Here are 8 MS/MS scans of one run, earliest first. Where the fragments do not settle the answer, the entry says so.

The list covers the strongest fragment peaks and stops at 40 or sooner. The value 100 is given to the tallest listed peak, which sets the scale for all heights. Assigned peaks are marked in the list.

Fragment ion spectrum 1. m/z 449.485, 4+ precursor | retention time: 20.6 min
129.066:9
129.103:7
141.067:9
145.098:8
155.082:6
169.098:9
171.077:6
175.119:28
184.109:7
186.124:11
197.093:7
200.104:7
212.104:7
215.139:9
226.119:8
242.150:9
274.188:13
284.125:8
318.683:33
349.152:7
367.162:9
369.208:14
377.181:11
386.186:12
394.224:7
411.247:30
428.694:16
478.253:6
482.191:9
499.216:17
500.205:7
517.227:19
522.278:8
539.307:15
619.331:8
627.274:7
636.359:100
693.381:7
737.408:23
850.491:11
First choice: not identified

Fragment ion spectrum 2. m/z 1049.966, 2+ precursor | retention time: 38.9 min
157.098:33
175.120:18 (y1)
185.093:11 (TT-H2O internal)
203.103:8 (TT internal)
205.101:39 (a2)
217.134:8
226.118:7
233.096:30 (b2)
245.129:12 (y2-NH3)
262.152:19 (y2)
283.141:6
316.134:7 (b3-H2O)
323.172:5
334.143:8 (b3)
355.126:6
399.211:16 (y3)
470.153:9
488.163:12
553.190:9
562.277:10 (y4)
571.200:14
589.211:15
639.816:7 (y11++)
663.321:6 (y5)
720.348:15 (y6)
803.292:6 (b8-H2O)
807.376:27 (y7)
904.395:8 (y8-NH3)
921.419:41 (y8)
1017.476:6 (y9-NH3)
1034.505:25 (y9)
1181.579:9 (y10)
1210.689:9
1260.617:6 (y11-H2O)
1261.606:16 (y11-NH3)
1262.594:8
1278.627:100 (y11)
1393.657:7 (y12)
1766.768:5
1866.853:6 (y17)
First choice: TMTTN[-17.0265]SSDPFLNSGTYHSR
Probability correct: 0.70

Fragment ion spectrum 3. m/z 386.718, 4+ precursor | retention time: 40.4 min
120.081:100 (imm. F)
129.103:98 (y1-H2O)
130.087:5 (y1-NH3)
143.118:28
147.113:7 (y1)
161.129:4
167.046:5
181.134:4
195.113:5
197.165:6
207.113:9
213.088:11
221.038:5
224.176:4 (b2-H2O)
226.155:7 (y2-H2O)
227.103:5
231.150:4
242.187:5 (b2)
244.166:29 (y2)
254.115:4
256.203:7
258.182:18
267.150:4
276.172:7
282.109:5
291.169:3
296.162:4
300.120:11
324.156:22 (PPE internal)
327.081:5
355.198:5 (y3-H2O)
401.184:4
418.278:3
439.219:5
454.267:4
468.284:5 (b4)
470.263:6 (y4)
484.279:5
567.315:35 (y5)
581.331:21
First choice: KLPD[+14.0157]SFFKPPEPK
Probability correct: 0.25
Other candidates: KLPDSFFK[+14.0157]PPEPK, 0.20; K[+14.0157]LPDSFFKPPEPK, 0.20; KLPDSFFKPPE[+14.0157]PK, 0.15
Positional isomers that this scan does not fully resolve.

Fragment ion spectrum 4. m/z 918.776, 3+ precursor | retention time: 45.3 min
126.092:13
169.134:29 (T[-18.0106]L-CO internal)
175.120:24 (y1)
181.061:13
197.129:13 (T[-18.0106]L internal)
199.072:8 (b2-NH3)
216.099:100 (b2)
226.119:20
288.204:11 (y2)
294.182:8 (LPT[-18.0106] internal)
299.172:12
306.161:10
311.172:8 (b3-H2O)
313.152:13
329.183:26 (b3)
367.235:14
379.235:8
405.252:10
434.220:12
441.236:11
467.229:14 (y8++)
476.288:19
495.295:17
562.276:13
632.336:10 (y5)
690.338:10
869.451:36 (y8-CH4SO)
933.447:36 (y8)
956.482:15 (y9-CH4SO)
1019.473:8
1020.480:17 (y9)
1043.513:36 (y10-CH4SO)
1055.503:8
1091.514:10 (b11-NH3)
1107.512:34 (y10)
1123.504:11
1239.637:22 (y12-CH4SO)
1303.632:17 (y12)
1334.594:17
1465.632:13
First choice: SQLPT[-18.0106]LEQDGGTQNPVSSPGM[+15.9949]SQELR
Probability correct: 0.10
Other candidates: SQLPTLEQD[-18.0106]GGTQNPVSSPGM[+15.9949]SQELR, 0.10; SQLPTLEQDGGT[-18.0106]QNPVSSPGM[+15.9949]SQELR, 0.10
Positional isomers that this scan does not fully resolve.

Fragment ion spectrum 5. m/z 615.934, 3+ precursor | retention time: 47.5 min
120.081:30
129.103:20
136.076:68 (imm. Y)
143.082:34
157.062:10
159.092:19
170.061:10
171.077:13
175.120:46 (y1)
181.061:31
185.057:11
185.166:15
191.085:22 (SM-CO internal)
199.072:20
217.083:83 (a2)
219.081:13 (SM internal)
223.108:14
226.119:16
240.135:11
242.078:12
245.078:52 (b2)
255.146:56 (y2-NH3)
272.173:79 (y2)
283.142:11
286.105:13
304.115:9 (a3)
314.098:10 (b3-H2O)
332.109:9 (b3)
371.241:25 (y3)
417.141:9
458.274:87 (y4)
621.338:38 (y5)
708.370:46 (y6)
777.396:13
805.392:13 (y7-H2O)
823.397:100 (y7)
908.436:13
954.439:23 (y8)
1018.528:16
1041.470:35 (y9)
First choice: DESTDSGLSMS[+27.9949]SYSVPR
Probability correct: 0.90

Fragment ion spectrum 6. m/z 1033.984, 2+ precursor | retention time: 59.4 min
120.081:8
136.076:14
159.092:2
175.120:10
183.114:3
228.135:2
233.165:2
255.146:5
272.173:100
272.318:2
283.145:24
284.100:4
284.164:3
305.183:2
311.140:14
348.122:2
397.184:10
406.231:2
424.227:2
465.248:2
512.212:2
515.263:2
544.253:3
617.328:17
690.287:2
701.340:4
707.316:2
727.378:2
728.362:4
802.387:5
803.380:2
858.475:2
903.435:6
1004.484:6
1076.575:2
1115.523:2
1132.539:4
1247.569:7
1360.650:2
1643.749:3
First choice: unassigned

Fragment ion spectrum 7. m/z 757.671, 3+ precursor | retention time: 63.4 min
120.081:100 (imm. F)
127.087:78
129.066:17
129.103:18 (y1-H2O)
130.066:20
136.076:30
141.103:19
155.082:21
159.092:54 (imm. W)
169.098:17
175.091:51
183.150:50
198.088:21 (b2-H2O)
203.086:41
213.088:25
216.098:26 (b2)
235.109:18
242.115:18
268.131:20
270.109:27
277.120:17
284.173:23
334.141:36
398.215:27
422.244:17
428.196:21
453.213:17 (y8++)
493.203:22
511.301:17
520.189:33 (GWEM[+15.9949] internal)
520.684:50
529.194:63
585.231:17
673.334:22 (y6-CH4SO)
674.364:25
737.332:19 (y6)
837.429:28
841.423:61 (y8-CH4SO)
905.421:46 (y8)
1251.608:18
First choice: QSSFEIPDDVPLPAGWEM[+15.9949]AK and a calcium ion in place of two protons (+37.947 Da), position not fixed by the fragments
Probability correct: 0.35

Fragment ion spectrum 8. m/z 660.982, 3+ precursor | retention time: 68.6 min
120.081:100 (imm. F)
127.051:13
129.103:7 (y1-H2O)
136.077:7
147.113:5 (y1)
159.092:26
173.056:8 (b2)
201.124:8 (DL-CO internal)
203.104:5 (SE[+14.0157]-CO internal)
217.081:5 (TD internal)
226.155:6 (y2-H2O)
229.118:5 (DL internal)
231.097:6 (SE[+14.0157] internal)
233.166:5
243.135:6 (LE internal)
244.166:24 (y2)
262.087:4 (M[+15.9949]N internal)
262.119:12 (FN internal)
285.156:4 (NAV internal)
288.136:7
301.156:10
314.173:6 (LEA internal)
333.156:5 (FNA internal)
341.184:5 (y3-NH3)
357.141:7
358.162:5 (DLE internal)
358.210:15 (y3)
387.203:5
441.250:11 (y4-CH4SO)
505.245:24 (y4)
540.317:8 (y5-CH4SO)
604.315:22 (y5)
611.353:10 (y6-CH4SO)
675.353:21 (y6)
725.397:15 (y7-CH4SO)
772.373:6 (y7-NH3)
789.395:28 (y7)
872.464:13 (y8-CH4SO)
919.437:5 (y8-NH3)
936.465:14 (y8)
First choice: GDSE[+14.0157]TDLEALFNAVM[+15.9949]NPK
Probability correct: 0.30
Other candidates: GDSETD[+14.0157]LEALFNAVM[+15.9949]NPK, 0.25; GDSETDLE[+14.0157]ALFNAVM[+15.9949]NPK, 0.25
Positional isomers that this scan does not fully resolve.

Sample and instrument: Source species: Homo sapiens. Sample details: strain: HEK293T; material: cells; genotype: Flag-YAP with HA-TAK1 kinase-dead overexpression; extract: anti-Flag immunoprecipitate (YAP). The digest was prepared with trypsin. Spectra were recorded on LTQ Orbitrap Elite using HCD fragmentation.